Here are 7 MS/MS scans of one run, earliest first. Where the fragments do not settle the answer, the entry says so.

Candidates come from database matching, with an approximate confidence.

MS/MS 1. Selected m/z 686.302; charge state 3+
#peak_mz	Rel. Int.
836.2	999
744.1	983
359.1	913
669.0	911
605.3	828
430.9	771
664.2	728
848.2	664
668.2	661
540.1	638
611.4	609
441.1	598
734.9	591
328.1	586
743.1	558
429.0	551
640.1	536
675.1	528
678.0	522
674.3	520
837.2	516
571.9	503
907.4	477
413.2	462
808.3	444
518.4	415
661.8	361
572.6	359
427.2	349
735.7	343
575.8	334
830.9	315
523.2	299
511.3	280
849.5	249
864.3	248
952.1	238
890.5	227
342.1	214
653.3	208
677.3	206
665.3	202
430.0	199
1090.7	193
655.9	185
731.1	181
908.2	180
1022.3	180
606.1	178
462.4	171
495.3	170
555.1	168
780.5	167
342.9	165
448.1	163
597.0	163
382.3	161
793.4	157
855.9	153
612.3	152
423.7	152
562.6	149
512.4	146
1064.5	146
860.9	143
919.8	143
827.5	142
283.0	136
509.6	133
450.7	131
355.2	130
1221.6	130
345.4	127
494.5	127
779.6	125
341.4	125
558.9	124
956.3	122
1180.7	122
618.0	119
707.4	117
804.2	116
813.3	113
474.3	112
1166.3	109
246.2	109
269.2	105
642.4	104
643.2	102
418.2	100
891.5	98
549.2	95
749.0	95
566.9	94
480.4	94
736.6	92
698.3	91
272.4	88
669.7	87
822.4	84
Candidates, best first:
1. LSDAGQYLC(pam)QAGDDSNSNK, probability 0.90
Monoisotopic mass: 2055.8804 Da
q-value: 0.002
Source protein: Polymeric immunoglobulin receptor (PIGR, P01833)
Assigned peaks: 549.2 (y5), 664.2 (y6), 836.2 (y8), 907.4 (y9), 518.4 (y10++), 605.3 (y11++), 661.8 (y12++), 743.1 (y13++), 848.2 (b8), 1022.3 (b9), 575.8 (b10++), 1221.6 (b11), 611.4 (b11++), 640.1 (b12++), 555.1 (b6-NH3), 665.3 (y6 13C), 837.2 (y8 13C)

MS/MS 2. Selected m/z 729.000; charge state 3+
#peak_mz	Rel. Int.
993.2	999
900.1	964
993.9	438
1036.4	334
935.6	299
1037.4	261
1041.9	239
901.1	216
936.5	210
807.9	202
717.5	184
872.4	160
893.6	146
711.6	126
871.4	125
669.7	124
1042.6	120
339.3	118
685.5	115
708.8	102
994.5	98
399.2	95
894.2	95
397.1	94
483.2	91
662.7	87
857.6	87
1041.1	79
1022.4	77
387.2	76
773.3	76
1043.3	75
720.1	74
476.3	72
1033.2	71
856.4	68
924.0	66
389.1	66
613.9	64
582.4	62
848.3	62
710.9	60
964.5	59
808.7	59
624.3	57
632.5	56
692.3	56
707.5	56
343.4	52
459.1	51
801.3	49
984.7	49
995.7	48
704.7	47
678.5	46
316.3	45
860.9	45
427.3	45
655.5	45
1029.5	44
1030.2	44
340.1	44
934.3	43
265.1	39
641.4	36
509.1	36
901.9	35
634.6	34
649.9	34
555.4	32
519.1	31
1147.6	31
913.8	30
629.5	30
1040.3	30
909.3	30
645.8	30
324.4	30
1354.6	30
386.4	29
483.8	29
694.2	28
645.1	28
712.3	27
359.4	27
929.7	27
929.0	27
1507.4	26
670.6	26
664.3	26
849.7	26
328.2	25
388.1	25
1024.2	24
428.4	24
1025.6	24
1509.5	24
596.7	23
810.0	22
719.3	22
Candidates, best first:
1. LSDAGQYLC(pam)QAGDDSNSNKK, probability 0.90
Monoisotopic mass: 2183.9753 Da
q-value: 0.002
Source protein: Polymeric immunoglobulin receptor (PIGR, P01833)
Assigned peaks: 389.1 (y3), 476.3 (y4), 339.3 (y6++), 397.1 (y7++), 964.5 (y9), 483.2 (y9++), 582.4 (y11++), 669.7 (y12++), 871.4 (y15++), 900.1 (y16++), 935.6 (y17++), 993.2 (y18++), 662.7 (y18+++), 1036.4 (y19++), 316.3 (b3), 387.2 (b4), 848.3 (b8), 1022.4 (b9), 685.5 (y19-H2O+++), 994.5 (a9), 388.1 (b4 13C)

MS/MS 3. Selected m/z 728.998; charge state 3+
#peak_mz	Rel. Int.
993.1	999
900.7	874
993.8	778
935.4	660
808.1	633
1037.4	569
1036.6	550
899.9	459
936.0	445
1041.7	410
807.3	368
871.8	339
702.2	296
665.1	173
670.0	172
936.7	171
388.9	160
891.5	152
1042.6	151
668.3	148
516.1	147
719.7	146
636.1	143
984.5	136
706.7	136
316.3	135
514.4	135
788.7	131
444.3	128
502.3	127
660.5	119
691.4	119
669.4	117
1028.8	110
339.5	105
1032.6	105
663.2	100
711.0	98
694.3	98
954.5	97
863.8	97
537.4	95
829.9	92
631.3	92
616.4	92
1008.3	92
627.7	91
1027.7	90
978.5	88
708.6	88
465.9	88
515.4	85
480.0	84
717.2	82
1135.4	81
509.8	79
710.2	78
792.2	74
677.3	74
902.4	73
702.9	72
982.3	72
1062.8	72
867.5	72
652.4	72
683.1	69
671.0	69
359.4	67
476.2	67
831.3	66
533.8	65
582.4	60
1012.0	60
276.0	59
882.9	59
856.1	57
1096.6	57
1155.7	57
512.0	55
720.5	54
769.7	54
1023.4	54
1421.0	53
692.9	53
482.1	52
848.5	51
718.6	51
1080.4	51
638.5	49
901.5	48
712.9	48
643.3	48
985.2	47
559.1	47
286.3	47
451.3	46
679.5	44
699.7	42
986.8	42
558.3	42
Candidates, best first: unknown

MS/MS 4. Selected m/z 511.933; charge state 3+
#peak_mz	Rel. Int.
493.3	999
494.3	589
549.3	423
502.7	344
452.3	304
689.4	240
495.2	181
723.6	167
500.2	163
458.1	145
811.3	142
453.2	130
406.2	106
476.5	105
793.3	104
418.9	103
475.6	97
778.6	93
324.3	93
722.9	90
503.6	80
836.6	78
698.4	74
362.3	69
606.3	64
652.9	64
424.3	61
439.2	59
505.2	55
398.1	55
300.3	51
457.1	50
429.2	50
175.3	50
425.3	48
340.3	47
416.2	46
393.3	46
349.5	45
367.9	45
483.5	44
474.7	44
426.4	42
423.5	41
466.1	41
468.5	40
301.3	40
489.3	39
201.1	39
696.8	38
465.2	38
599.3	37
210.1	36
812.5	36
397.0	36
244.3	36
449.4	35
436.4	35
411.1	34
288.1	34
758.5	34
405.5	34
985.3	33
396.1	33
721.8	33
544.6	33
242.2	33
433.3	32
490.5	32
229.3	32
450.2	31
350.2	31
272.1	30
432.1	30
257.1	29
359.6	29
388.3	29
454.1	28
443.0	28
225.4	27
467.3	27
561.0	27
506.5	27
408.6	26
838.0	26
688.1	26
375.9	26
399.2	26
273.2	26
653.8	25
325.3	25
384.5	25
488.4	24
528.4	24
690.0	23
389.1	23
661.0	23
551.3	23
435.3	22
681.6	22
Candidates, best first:
1. GVAGGSVAVLC(pam)PYNR, probability 0.90
Monoisotopic mass: 1532.7769 Da
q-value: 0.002
Source protein: Polymeric immunoglobulin receptor (PIGR, P01833)
Assigned peaks: 452.3 (y3), 549.3 (y4), 723.6 (y5), 836.6 (y6), 418.9 (y6++), 689.4 (y13++), 429.2 (b6), 528.4 (b7), 599.3 (b8), 698.4 (b9), 811.3 (b10), 406.2 (b10++), 493.3 (b11++), 324.3 (b5-H2O), 812.5 (b10 13C)

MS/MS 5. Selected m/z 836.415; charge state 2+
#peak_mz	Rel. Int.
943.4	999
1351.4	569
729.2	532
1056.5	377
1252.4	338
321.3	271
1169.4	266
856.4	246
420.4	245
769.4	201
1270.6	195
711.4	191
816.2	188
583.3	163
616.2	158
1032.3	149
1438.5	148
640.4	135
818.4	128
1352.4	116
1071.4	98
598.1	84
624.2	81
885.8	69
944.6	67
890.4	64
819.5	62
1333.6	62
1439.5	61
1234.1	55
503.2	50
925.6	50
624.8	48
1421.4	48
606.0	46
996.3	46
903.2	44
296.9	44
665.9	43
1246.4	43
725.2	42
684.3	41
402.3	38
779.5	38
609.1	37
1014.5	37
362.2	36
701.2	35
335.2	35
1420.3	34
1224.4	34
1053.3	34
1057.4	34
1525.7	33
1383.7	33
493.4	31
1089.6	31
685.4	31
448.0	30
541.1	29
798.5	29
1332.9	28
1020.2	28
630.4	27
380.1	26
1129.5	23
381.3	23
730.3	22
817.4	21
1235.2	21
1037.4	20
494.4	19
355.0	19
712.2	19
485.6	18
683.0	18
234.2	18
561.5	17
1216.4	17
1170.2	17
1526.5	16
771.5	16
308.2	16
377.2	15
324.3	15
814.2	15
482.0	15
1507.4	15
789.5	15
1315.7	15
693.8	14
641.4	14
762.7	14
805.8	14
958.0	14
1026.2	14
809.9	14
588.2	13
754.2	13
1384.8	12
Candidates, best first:
1. GGC(pam)ITLISSEGYVSSK, probability 0.90
Monoisotopic mass: 1670.8185 Da
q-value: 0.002
Source protein: Polymeric immunoglobulin receptor (PIGR, P01833)
Assigned peaks: 321.3 (y3), 420.4 (y4), 583.3 (y5), 640.4 (y6), 769.4 (y7), 856.4 (y8), 943.4 (y9), 1056.5 (y10), 1169.4 (y11), 1270.6 (y12), 1383.7 (y13), 779.5 (y14++), 503.2 (b5), 616.2 (b6), 729.2 (b7), 816.2 (b8), 903.2 (b9), 1032.3 (b10), 1089.6 (b11), 1252.4 (b12), 1351.4 (b13), 1438.5 (b14), 1525.7 (b15), 598.1 (b6-H2O), 711.4 (b7-H2O), 798.5 (b8-H2O), 1014.5 (b10-H2O), 1071.4 (b11-H2O), 1333.6 (b13-H2O), 701.2 (a7), 641.4 (y6 13C), 730.3 (b7 13C), 817.4 (b8 13C), 944.6 (y9 13C), 1057.4 (y10 13C), 1352.4 (b13 13C), 1384.8 (y13 13C), 1439.5 (b14 13C), 1526.5 (b15 13C)

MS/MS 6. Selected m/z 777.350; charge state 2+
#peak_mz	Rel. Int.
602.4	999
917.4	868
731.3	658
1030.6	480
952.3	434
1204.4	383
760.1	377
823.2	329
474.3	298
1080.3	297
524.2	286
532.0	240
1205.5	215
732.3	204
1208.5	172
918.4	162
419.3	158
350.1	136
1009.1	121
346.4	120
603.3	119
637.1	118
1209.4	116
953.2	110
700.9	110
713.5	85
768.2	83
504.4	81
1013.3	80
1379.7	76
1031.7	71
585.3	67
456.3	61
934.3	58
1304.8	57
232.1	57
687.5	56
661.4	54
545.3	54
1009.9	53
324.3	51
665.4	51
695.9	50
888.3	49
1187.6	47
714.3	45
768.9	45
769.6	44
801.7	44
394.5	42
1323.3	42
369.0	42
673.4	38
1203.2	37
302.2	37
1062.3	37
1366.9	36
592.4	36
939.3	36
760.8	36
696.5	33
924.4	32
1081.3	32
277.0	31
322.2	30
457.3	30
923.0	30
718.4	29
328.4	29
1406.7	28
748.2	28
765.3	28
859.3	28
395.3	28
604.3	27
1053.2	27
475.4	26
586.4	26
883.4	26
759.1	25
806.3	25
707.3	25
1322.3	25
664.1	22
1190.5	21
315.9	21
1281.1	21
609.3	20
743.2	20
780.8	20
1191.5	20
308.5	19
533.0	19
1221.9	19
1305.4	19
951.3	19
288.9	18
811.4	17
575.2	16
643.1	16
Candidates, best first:
1. YWC(pam)LWEGAQNGR, probability 0.90
Monoisotopic mass: 1552.6881 Da
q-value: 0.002
Source protein: Polymeric immunoglobulin receptor (PIGR, P01833)
Assigned peaks: 232.1 (y2), 346.4 (y3), 474.3 (y4), 545.3 (y5), 602.4 (y6), 731.3 (y7), 917.4 (y8), 1030.6 (y9), 1204.4 (y10), 350.1 (b2), 524.2 (b3), 637.1 (b4), 823.2 (b5), 952.3 (b6), 1080.3 (b8), 1208.5 (b9), 1379.7 (b11), 456.3 (y4-H2O), 585.3 (y6-NH3), 1013.3 (y9-NH3), 1187.6 (y10-NH3), 934.3 (b6-H2O), 1062.3 (b8-H2O), 1190.5 (b9-H2O), 322.2 (a2), 609.3 (a4), 768.2 (prec-H2O++), 475.4 (y4 13C), 586.4 (y6-NH3 13C), 603.3 (y6 13C), 732.3 (y7 13C), 918.4 (y8 13C), 953.2 (b6 13C), 1031.7 (y9 13C), 1081.3 (b8 13C), 1205.5 (y10 13C), 1209.4 (b9 13C)

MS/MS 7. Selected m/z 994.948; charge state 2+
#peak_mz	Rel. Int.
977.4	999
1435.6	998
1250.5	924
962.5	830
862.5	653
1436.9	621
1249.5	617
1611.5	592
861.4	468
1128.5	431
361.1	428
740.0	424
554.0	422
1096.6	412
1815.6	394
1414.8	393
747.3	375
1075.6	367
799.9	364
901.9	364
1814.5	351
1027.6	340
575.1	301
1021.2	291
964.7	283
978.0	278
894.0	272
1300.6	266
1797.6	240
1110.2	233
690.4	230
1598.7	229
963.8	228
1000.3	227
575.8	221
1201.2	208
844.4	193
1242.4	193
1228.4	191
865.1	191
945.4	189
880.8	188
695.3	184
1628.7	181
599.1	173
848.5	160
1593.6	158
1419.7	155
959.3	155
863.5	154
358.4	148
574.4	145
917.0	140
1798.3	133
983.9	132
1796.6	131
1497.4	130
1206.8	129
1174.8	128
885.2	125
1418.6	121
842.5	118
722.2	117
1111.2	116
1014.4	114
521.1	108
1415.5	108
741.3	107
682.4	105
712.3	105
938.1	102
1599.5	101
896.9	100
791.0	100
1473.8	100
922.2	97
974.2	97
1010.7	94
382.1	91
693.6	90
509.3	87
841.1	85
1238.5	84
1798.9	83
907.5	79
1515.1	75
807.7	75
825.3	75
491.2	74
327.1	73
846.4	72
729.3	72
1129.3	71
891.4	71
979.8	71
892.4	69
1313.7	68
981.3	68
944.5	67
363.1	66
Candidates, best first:
1. DAGFYWC(pam)LTNGDTLWR, probability 0.90
Monoisotopic mass: 1987.8887 Da
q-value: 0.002
Source protein: Polymeric immunoglobulin receptor (PIGR, P01833)
Assigned peaks: 361.1 (y2), 575.1 (y4), 690.4 (y5), 747.3 (y6), 861.4 (y7), 962.5 (y8), 1075.6 (y9), 1249.5 (y10), 1435.6 (y11), 1598.7 (y12), 799.9 (y12++), 901.9 (y14++), 554.0 (b5), 740.0 (b6), 1027.6 (b8), 1128.5 (b9), 1242.4 (b10), 1414.8 (b12), 1628.7 (b14), 729.3 (y6-H2O), 844.4 (y7-NH3), 944.5 (y8-H2O), 945.4 (y8-NH3), 1418.6 (y11-NH3), 722.2 (b6-H2O), 1497.4 (b13-H2O), 1796.6 (b15-H2O), 1797.6 (b15-NH3), 363.1 (a4), 712.3 (a6), 1599.5 (y12 13C)

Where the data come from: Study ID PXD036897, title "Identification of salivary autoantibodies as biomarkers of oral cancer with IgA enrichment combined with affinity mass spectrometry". Species: Homo sapiens. Experimental condition: run type: fraction series; strain: OECM-1 and SCC4 cell lysate (mixed); material: antigens immunoprecipitated with salivary IgA; treatment: pull-down with pooled salivary IgA (peptide M beads); extract: SDS-PAGE in-gel tryptic digest; fraction: gel slice 04. Protease used: trypsin. The spectra come from LTQ Orbitrap XL, and fragmentation was by CID. Expect fragment mass errors of up to 0.5 m/z.